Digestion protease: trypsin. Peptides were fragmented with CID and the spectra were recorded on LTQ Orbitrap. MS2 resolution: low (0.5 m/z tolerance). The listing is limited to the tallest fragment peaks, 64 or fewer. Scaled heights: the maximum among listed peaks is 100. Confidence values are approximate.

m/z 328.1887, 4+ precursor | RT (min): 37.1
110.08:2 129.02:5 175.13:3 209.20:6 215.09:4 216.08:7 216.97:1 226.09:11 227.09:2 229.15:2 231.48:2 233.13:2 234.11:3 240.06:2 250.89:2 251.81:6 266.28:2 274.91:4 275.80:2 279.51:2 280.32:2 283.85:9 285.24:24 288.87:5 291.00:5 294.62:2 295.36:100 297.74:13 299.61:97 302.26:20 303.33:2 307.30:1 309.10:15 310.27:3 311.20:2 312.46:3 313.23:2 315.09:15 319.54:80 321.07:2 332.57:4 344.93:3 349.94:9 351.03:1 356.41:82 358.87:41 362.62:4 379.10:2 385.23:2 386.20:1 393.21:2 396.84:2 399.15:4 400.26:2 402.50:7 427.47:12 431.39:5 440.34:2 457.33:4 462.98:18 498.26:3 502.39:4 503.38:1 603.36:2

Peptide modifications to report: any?
None.

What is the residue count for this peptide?
The peptide has 13 residues.

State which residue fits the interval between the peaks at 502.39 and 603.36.
The two peaks differ by 100.97; this matches threonine (T), residue mass 101.05.

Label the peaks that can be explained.
Imm-H: 110.08
y1: 175.13
b2-H2O: 226.09
y2-H2O or y8³⁺: 285.24
b6²⁺: 297.74
y6²⁺: 302.26
y9³⁺: 309.10
b3: 315.09
y7-H2O²⁺: 349.94
y11³⁺: 356.41
y7²⁺: 358.87
y8²⁺: 427.47
b5: 457.33
y9²⁺: 462.98
y10²⁺: 498.26
y5: 502.39
y5+i: 503.38
y6: 603.36

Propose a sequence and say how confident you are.
DKAAAHLTAGAKR
Probability: 99%

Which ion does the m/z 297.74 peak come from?
m/z 297.74 is identified as b6²⁺, representing the first 6 residues (DKAAAH), charge 2+.

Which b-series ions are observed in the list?
b3, b5 and b6.

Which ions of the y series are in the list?
y1, y5, y6, y7, y8, y9, y10 and y11.